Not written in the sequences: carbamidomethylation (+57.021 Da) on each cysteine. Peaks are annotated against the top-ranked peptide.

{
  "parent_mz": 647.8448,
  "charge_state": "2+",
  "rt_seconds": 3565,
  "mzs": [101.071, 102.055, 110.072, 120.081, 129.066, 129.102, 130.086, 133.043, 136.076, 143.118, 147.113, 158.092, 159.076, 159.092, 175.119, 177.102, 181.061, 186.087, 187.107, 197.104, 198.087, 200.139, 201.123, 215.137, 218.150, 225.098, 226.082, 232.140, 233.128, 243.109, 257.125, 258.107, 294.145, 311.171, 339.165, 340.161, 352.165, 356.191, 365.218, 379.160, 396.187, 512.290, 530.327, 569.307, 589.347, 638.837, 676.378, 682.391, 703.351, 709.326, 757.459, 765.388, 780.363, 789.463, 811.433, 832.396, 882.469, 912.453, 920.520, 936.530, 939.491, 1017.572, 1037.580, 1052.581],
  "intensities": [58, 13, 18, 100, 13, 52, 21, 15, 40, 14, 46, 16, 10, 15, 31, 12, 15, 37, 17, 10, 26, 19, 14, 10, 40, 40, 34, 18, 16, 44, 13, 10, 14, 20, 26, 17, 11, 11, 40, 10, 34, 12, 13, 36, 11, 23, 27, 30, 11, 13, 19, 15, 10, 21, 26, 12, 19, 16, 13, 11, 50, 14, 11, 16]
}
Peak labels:
y1+ +K 147.113
y2+ +A 218.150
y3+ +F 365.218
y4+ +F 512.290
y5+ +G 569.307
y6+ +L 682.391
y7+ +E 811.433
y8+ +A 882.469
y9+ +G 939.491
y10+ +L 1052.581
b2+ +QN 243.109
b3+ +L 356.191
y1-H2O+ 129.102
y1-NH3+ 130.086
y2-H2O+ 200.139
y2-NH3+ 201.123
b2-H2O+ 225.098
b2-NH3+ 226.082
b3-NH3+ 339.165
b4-NH3+ 396.187
b8-H2O+ 765.388
b9-H2O+ 912.453
a1+ 101.071
precursor-H2O++ 638.837
int(GA) 129.066
int(GAE) 258.107
int(GFF) 352.165
imm E 102.055
imm F 120.081
ID: QNLGAELGFFAK
Confidence in the match: secure, 99%
Also possible: none
Mods: none
Matched intensity: 60%
Cleavages seen: 10 of 11
Protein's organism: Phaeodactylum tricornutum
Residues whose order the peaks leave open: Q1-N2

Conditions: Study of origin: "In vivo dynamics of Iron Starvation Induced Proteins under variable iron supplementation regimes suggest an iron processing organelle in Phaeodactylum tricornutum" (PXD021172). Organism of origin: Phaeodactylum tricornutum. Conditions of this sample: material: cells. Digest: trypsin. MS used: Q Exactive Plus.